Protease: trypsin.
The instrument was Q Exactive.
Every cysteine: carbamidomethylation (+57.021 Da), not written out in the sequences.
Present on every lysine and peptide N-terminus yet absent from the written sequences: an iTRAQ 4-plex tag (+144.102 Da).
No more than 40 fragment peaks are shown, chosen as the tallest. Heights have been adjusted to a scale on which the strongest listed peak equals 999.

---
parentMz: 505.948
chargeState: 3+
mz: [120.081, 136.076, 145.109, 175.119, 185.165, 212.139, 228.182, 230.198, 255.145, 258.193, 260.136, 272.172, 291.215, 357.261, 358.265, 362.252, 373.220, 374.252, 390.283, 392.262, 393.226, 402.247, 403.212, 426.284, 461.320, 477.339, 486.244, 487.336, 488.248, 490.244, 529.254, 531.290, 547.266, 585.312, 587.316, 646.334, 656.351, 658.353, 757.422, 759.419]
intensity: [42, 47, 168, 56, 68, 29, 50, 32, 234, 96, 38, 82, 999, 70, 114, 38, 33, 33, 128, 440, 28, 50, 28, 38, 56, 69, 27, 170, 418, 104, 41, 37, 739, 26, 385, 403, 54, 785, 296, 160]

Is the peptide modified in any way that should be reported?
No reportable modification.

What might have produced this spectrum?
DLDVAVLVGSMPR (confidence 99%)

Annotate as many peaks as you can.
- b(5)+, 658.353
- y(5)+, 547.266
- b(3)+, 488.248
- y(6)+, 646.334
- b(4)+, 587.316
- b(6)+, 757.422
- y(2)-NH3+, 255.145
- whole tag, 145.109
- y(7)+, 759.419
- y(4)+, 490.244
- y(2)+, 272.172
- y(1)+, 175.119
- y(5)-H2O+, 529.254
- b(1)+, 260.136
- b(2)+, 373.220
- y(3)+, 403.212

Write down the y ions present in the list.
y1, y2, y3, y4, y5, y6 and y7.

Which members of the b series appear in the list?
b1, b2, b3, b4, b5 and b6.